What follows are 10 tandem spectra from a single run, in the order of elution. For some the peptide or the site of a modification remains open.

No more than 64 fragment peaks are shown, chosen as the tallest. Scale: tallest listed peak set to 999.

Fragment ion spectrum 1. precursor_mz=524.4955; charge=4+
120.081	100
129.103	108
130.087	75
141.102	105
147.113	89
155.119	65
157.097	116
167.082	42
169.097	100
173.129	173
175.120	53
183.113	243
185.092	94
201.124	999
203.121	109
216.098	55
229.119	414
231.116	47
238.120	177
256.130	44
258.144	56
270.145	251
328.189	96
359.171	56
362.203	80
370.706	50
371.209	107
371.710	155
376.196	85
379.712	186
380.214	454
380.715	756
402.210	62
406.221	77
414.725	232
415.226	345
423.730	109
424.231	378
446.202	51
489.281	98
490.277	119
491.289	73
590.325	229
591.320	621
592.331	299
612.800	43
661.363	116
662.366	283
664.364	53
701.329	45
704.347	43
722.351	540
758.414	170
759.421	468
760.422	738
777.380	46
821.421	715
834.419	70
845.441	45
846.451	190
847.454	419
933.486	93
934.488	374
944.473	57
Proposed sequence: SRN[Deamidated]SFTC[Carbamidomethyl]QVTHEGNTVEK - 30%
Peaks accounted for:
mz,ion
147.11,y(1)
590.33,y(5)
701.33,y(12)++
359.17,b(3)
446.20,b(4)
129.10,y(1)-H2O
130.09,y(1)-NH3
258.14,y(2)-H2O
612.80,y(11)-NH3++
120.08,F immonium

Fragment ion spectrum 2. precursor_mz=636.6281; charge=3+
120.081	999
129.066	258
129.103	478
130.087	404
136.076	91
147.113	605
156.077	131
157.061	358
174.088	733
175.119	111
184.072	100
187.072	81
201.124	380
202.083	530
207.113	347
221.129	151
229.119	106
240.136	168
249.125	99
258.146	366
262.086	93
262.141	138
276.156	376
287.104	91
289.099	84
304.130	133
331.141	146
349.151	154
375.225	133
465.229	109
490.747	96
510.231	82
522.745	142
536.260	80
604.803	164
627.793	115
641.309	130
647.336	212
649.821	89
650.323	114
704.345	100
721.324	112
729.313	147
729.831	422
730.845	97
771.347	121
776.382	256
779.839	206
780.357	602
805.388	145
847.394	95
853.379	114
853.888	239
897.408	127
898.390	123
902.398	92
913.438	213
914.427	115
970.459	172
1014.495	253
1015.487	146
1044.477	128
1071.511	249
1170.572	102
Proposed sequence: NSFTC[Carbamidomethyl]QVTH[Carbamidomethyl]EGNTVEK - 75%
Peaks accounted for:
mz,ion
147.11,y(1)
276.16,y(2)
375.23,y(3)
647.34,y(6)
776.38,y(7)
970.46,y(8)
1071.51,y(9)
536.26,y(9)++
1170.57,y(10)
649.82,y(11)++
729.83,y(12)++
780.36,y(13)++
853.89,y(14)++
897.41,y(15)++
202.08,b(2)
349.15,b(3)
129.10,y(1)-H2O
130.09,y(1)-NH3
258.15,y(2)-H2O
641.31,y(11)-NH3++
721.32,y(12)-NH3++
771.35,y(13)-H2O++
184.07,b(2)-H2O
331.14,b(3)-H2O
174.09,a(2)
187.07,int EG
201.12,int VT
221.13,int FT-CO
229.12,int VE
249.13,int FT
262.09,int TC[Carbamidomethyl]
289.10,int C[Carbamidomethyl]Q
120.08,F immonium
650.32,y(11)++ isotope

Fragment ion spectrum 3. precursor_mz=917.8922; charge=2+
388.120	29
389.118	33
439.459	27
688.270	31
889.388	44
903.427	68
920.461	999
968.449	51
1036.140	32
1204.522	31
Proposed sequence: unassigned

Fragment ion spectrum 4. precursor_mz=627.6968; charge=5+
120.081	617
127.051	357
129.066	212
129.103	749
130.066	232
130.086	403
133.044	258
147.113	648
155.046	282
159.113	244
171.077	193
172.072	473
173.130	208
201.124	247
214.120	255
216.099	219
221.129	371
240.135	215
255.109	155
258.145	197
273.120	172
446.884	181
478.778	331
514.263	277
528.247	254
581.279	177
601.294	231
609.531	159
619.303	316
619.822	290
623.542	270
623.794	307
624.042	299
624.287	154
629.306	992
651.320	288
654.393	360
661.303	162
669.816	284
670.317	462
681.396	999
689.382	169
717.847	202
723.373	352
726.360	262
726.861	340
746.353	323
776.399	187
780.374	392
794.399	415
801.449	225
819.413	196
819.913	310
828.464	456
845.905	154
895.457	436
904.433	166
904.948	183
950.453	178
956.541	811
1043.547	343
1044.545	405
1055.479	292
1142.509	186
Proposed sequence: unassigned

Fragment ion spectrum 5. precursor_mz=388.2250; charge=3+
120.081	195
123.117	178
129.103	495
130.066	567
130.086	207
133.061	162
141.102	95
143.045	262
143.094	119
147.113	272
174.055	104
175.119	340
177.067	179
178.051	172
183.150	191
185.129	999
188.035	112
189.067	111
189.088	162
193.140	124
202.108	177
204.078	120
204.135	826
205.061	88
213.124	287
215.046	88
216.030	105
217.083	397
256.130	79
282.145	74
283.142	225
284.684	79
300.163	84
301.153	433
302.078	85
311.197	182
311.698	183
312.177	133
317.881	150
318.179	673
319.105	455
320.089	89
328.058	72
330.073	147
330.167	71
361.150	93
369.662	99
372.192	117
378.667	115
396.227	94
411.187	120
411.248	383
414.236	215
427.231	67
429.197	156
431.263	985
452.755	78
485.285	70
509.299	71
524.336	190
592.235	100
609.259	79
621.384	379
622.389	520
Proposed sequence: [Delta:H(2)C(2)]-SVSELPIVHR - 75%
Peaks accounted for:
mz,ion
175.12,y(1)
312.18,y(2)
411.25,y(3)
524.34,y(4)
621.38,y(5)
311.20,y(5)++
213.12,b(2)
429.20,b(4)
282.15,b(3)-H2O
411.19,b(4)-H2O
185.13,a(2)
330.17,int SEL

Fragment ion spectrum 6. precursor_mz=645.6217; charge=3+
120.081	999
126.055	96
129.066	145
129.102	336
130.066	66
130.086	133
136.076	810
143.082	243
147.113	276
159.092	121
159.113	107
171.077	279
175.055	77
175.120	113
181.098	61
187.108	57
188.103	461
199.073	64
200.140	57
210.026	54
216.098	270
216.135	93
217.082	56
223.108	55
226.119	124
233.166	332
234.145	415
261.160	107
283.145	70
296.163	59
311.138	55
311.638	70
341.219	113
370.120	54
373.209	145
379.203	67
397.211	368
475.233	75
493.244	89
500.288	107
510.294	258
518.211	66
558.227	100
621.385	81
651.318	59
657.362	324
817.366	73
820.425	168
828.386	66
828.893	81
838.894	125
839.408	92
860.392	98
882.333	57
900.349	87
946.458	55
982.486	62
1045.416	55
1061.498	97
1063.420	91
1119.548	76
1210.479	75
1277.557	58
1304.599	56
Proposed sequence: none found

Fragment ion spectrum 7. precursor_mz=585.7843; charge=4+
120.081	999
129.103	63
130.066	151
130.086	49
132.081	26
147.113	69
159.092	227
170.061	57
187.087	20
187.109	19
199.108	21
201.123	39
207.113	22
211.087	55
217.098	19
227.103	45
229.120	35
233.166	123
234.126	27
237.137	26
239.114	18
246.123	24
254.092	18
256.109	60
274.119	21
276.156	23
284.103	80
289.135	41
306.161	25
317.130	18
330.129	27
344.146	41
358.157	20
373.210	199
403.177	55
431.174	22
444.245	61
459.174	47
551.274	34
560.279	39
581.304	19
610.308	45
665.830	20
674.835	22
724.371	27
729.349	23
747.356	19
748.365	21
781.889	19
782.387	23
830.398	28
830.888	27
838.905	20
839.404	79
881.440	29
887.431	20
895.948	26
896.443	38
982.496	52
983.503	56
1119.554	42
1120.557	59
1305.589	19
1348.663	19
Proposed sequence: no confident match

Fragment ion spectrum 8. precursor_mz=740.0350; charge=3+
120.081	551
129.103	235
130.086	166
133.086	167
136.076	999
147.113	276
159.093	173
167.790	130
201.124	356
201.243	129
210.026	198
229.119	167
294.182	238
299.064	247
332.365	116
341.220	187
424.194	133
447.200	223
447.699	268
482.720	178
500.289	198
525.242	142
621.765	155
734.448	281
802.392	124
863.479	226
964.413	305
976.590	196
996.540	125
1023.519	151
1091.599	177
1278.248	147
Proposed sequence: NTHATTH[Oxidation]NAYDLEVIDIFK - 70%
Peaks accounted for:
mz,ion
147.11,y(1)
294.18,y(2)
734.45,y(6)
863.48,y(7)
976.59,y(8)
1091.60,y(9)
424.19,b(4)
525.24,b(5)
447.20,b(8)++
964.41,b(9)
482.72,b(9)++
621.77,b(11)++
129.10,y(1)-H2O
130.09,y(1)-NH3
201.12,int DL-CO
229.12,int DL
120.08,F immonium
136.08,Y immonium

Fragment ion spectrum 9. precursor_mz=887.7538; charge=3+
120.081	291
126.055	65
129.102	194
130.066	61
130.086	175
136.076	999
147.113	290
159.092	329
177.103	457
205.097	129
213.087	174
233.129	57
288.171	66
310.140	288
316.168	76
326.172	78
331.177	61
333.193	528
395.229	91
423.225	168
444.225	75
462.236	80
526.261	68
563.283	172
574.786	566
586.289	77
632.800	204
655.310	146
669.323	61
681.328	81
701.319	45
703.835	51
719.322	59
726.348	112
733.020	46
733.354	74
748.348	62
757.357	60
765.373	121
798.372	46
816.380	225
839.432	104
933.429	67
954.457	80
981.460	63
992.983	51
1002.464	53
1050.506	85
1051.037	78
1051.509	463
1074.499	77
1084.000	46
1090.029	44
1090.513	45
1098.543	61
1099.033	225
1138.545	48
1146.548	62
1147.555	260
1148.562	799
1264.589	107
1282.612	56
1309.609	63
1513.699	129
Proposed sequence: EAESDIFSIREVSFQSTGESEWK - 30%
Peaks accounted for:
mz,ion
147.11,y(1)
333.19,y(2)
462.24,y(3)
1513.70,y(13)
1148.56,b(10)
574.79,b(10)++
129.10,y(1)-H2O
130.09,y(1)-NH3
316.17,y(2)-NH3
444.23,y(3)-H2O
748.35,y(13)-H2O++
120.08,F immonium
159.09,W immonium

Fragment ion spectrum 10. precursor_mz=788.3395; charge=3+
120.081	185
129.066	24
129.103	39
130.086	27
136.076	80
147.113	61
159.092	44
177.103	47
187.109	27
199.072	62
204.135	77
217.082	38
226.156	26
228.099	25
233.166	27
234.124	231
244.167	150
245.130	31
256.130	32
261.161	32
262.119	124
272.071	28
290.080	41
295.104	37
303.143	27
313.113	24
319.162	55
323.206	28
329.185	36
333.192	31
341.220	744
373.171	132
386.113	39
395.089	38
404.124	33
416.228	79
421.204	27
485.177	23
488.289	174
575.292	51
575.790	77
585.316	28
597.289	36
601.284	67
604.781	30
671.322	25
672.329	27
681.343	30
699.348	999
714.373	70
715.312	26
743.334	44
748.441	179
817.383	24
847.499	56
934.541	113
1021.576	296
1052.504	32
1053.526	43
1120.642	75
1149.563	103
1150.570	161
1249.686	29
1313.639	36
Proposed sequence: EC[Carbamidomethyl]NPC[Trioxidation]GC[Carbamidomethyl]TGSEVSSVFIFPPK - 80%
Peaks accounted for:
mz,ion
147.11,y(1)
244.17,y(2)
341.22,y(3)
488.29,y(4)
748.44,y(6)
934.54,y(8)
1021.58,y(9)
1120.64,y(10)
1249.69,y(11)
290.08,b(2)
404.12,b(3)
129.10,y(1)-H2O
130.09,y(1)-NH3
226.16,y(2)-H2O
323.21,y(3)-H2O
272.07,b(2)-H2O
386.11,b(3)-H2O
373.17,int GSEV
120.08,F immonium

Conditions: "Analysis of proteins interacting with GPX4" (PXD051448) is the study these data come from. Source species: Homo sapiens. Cells lysed in NP40 buffer with protease/phosphatase inhibitors; 250 µg lysate incubated with anti-Flag magnetic beads, washed, bound proteins resolved by SDS-PAGE; LC-MS/MS on LTQ Orbitrap. The sample: strain: A375; material: cell lysate; genotype: empty vector; extract: anti-Flag immunoprecipitation. Protease used: trypsin. MS2 spectra: HCD, acquired on LTQ Orbitrap.